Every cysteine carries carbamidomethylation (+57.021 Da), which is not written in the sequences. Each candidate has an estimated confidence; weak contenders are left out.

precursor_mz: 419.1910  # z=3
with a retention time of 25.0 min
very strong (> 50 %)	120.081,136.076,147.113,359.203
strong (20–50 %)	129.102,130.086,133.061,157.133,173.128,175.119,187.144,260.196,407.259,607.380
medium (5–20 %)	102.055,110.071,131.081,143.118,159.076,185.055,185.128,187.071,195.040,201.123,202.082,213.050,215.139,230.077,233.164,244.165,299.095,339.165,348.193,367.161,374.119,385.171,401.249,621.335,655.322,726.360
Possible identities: {"DEEVNYFPSR": "85%"}
Molecular formula: C55H78N14O20; Intensity explained: 29%; Order taken from the database: D1-E3, V4-F7, P8-S9
Peak labels: imm F = 120.081; imm Y = 136.076; y3 = 359.203; y1 = 175.119; b3 = 374.119; imm E = 102.055

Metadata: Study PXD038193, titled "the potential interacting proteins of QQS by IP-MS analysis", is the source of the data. The sample under study is from Arabidopsis thaliana. Recorded for this sample: material: anthers; time: flower stage 12-15; genotype: QQS overexpression (35S:QQS-GFP); extract: anti-GFP immunoprecipitation. Digested with trypsin. The spectra come from LTQ, and fragmentation was by HCD.